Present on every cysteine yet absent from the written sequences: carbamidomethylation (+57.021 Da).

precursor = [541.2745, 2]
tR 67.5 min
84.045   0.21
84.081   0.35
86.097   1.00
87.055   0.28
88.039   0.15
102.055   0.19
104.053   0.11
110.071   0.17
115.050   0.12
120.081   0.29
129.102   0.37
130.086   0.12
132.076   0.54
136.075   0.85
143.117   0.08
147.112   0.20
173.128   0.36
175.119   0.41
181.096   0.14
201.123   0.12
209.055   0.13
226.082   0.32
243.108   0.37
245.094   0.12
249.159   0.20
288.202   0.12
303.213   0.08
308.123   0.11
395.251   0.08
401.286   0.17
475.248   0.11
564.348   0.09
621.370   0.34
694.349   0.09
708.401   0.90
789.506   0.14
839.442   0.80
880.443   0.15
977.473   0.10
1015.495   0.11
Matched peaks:
- 175.119: y1 +R
- 288.202: y2 +L
- 401.286: y3 +L
- 564.348: y4 +Y
- 621.370: y5 +G
- 708.401: y6 +S
- 839.442: y7 +M
- 243.108: b2 +NQ
- 475.248: y8-H2O++
- 226.082: b2-NH3
- 87.055: a1
- 308.123: int(SGY)
- 84.045: Q-NH3 immonium
- 86.097: L/I immonium
- 104.053: M immonium
- 136.075: Y immonium
Proposed peptide: NQMSGYLLR
Confidence: 99%
Alternatives: none
Matched intensity: 58%
Bond coverage: 7 of 8
Source protein: FARP2 (MEDL_32706, A0A8S3SE99)
Observed mass: 1080.534 Da

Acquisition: The sample material stems from Mytilus edulis. Conditions of this sample: material: digestive gland mitochondria; extract: phosphoprotein enrichment; treatment: hypoxia-reoxygenation (10 min anoxia, 15 min reoxygenation). enzyme=trypsin. The instrument in this experiment was Q Exactive.